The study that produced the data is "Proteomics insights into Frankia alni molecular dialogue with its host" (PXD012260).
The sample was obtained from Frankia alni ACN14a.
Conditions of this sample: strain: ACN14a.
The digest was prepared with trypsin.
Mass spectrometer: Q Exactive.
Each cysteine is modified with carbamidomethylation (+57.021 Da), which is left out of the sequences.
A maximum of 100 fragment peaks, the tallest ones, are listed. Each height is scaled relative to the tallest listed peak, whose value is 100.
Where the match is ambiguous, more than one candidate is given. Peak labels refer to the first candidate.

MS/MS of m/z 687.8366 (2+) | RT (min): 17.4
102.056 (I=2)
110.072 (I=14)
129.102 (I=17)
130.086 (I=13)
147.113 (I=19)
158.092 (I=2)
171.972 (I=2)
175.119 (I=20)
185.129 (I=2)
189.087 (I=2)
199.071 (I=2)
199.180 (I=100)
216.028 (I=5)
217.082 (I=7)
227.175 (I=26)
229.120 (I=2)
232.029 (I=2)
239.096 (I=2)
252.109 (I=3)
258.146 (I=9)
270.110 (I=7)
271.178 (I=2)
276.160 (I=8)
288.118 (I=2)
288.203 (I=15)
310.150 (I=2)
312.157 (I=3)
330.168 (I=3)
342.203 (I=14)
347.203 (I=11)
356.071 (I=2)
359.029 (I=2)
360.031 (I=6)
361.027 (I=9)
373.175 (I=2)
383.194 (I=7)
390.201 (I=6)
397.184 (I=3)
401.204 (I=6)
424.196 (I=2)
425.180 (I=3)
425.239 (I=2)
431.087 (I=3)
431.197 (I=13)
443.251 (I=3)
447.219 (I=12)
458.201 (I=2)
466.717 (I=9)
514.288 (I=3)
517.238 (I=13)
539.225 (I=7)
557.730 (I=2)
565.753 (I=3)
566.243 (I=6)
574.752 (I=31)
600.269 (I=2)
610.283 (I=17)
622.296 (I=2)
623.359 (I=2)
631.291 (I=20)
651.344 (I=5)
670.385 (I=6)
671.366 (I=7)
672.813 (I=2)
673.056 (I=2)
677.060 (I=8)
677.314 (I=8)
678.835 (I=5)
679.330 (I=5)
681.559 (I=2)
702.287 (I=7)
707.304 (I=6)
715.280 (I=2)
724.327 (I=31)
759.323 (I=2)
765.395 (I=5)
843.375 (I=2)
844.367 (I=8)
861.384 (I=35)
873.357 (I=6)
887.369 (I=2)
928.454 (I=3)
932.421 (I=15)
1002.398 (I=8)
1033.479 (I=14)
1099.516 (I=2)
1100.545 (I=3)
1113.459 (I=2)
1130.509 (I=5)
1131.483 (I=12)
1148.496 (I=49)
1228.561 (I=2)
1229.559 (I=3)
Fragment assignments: {"y1": 147.113, "y3": 390.201, "y4": 447.219, "y5": 610.283, "y6": 724.327, "y7": 861.384, "y7++": 431.197, "y8": 932.421, "y8++": 466.717, "y9": 1033.479, "y9++": 517.238, "y10": 1148.496, "y10++": 574.752, "y11++": 631.291, "b2": 227.175, "b3": 342.203, "b4": 443.251, "b5": 514.288, "b6": 651.344, "b7": 765.395, "b7++": 383.194, "b8": 928.454, "b10": 1099.516, "b11": 1228.561, "y1-H2O": 129.102, "y1-NH3": 130.086, "y2-H2O": 258.146, "y3-NH3": 373.175, "y6-NH3": 707.304, "y7-H2O": 843.375, "y7-NH3": 844.367, "y8-NH3++": 458.201, "y10-H2O++": 565.753, "y10-NH3++": 566.243, "y11-H2O++": 622.296, "b4-H2O": 425.239, "a2": 199.180, "parent-H2O++": 678.835, "parent-NH3++": 679.330, "internal-DT-CO": 189.087, "internal-DT-H2O": 199.071, "internal-DT": 217.082, "internal-ID": 229.120, "internal-HN": 252.109, "internal-DTA-H2O": 270.110, "internal-DTA": 288.118, "internal-TAH": 310.150, "internal-IDT-H2O": 312.157, "internal-IDT": 330.168, "internal-IDTA": 401.204, "internal-TAHN": 424.196, "internal-DTAH": 425.180, "immonium E": 102.056, "immonium H": 110.072, "b11 isotope": 1229.559}
Candidate peptides:
1) LIDTAHNYGNEK	99%
Modified residues: none; Chemical formula: C59H91N17O21; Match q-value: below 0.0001; Source protein: 2,5-diketo-D-gluconate reductase A (dkgA, Q0RPK6); Location: 46-57; Species: Frankia alni; Measured neutral mass: 1373.659 Da; Residues whose order the peaks leave open: none